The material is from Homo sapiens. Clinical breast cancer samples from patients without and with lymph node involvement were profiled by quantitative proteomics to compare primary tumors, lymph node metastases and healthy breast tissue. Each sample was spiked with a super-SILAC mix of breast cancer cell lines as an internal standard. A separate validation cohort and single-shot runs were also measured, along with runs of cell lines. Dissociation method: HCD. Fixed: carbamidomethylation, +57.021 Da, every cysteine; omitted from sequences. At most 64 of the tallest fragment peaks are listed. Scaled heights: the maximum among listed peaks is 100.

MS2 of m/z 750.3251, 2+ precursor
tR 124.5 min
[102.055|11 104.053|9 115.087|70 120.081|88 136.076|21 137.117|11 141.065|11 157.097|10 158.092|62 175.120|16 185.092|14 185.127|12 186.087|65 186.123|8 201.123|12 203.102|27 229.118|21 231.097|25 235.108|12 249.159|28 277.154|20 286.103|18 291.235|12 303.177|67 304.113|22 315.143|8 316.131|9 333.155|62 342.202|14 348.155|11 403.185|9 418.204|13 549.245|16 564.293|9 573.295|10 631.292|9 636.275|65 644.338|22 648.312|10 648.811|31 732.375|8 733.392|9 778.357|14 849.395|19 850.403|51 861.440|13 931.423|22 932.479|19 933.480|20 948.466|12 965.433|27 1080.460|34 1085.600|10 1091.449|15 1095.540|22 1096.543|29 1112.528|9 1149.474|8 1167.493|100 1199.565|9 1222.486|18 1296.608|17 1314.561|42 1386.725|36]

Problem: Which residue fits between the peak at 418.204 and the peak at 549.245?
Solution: The residue mass of methionine (M) is 131.040, which matches the gap of 131.041.

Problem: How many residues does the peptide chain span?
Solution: 13 residues long.

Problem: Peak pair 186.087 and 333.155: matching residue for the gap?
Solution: The match is phenylalanine (F): gap 147.068, residue mass 147.068.

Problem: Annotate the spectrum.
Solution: {"y1": 175.120, "y2": 303.177, "y3": 418.204, "y4": 549.245, "y5": 636.275, "y7": 850.403, "y8": 965.433, "y9": 1080.460, "y10": 1167.493, "y11": 1314.561, "b2": 186.087, "b3": 333.155, "y10-H2O": 1149.474, "b3-H2O": 315.143, "b3-NH3": 316.131, "a2": 158.092, "internal LS": 201.123, "internal FS": 235.108, "imm. M": 104.053, "imm. F": 120.081}

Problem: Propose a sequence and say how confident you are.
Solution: NAFSDDTLSMDQR, 0.99

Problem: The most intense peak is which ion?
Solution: The annotation at m/z 1167.493 is y10, which stands for the last 10 residues (SDDTLSMDQR), charge 1+.